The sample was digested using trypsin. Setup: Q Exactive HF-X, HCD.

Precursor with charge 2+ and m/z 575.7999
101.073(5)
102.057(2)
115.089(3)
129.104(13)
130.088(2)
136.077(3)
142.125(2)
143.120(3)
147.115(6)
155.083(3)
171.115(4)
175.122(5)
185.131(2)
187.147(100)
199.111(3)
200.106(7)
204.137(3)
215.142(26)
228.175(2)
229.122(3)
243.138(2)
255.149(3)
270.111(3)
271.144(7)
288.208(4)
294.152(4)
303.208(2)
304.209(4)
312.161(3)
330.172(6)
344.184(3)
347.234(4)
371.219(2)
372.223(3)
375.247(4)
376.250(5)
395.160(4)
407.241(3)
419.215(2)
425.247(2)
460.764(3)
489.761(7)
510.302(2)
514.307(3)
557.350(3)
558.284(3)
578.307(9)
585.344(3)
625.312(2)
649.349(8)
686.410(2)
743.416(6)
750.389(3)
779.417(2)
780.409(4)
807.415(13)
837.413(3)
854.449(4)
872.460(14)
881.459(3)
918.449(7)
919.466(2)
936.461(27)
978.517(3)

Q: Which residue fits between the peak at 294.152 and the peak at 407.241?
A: Subtraction gives 113.089, which matches the residue mass of leucine or isoleucine (L/I) (113.084).

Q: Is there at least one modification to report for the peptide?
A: Yes, as follows: oxidation on M10.

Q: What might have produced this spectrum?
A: TIEGTAGNLM[+15.9949]K (confidence 0.99)

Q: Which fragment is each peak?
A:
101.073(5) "n/a"
102.057(2) "E immonium"
115.089(3) "n/a"
129.104(13) "y1-H2O+"
130.088(2) "y1-NH3+"
136.077(3) "n/a"
142.125(2) "n/a"
143.120(3) "n/a"
147.115(6) "y1+"
155.083(3) "n/a"
171.115(4) "n/a"
175.122(5) "n/a"
185.131(2) "n/a"
187.147(100) "a2+"
199.111(3) "n/a"
200.106(7) "n/a"
204.137(3) "n/a"
215.142(26) "b2+"
228.175(2) "n/a"
229.122(3) "n/a"
243.138(2) "int. IE"
255.149(3) "n/a"
270.111(3) "n/a"
271.144(7) "n/a"
288.208(4) "n/a"
294.152(4) "y2+"
303.208(2) "n/a"
304.209(4) "n/a"
312.161(3) "n/a"
330.172(6) "n/a"
344.184(3) "b3+"
347.234(4) "n/a"
371.219(2) "n/a"
372.223(3) "n/a"
375.247(4) "n/a"
376.250(5) "n/a"
395.160(4) "n/a"
407.241(3) "y3+"
419.215(2) "n/a"
425.247(2) "n/a"
460.764(3) "n/a"
489.761(7) "n/a"
510.302(2) "n/a"
514.307(3) "y5-CH4SO+"
557.350(3) "n/a"
558.284(3) "n/a"
578.307(9) "y5+"
585.344(3) "y6-CH4SO+"
625.312(2) "n/a"
649.349(8) "y6+"
686.410(2) "n/a"
743.416(6) "y8-CH4SO+"
750.389(3) "y7+"
779.417(2) "n/a"
780.409(4) "n/a"
807.415(13) "y8+"
837.413(3) "n/a"
854.449(4) "n/a"
872.460(14) "y9-CH4SO+"
881.459(3) "n/a"
918.449(7) "y9-H2O+"
919.466(2) "n/a"
936.461(27) "y9+"
978.517(3) "n/a"

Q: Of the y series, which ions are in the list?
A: y1, y2, y3, y5, y6, y7, y8 and y9.

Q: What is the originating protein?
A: Phosphate acyltransferase (plsX, A0A1D2LY31, Brochothrix thermosphacta), residues 233 to 243.

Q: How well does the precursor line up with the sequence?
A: Calculated m/z: 575.7923; error: +13.3 ppm.